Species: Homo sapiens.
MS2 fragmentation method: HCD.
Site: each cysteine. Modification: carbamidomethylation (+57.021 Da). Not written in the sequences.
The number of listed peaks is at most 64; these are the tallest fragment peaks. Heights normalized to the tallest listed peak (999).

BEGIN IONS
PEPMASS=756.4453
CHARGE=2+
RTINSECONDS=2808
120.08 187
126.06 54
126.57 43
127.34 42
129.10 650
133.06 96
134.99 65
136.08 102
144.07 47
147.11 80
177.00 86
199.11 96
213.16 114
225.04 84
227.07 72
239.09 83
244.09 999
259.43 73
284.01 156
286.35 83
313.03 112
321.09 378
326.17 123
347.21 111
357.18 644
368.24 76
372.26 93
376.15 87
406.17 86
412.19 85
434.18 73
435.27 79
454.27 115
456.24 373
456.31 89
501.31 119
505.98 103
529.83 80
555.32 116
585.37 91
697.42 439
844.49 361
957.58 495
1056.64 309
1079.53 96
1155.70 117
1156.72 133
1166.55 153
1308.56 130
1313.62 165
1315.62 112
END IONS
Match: DQLVVLFPVQ(+0.98)KPK (prob. 99%)
Modified residues: deamidation on Q10
Theoretical neutral mass: 1510.8759 Da
Mass error: +0.1 ppm
Intensity explained: 62%
Cleavages seen: 9 of 12
Protein match: Proline-rich acidic protein 1 (PRAP1, Q96NZ9)
Residues: 57-69
Protein's organism: Homo sapiens
Assignments: 120.08: imm. F | 129.10: y1-H2O | 147.11: y1 | 213.16: internal LV | 227.07: b2-NH3 | 244.09: b2 | 326.17: internal PVQ(+0.98) | 357.18: b3 | 372.26: y3 | 454.27: internal PVQ(+0.98)K | 456.24: b4 | 501.31: y4 | 555.32: b5 | 697.42: y6 | 844.49: y7 | 957.58: y8 | 1056.64: y9 | 1155.70: y10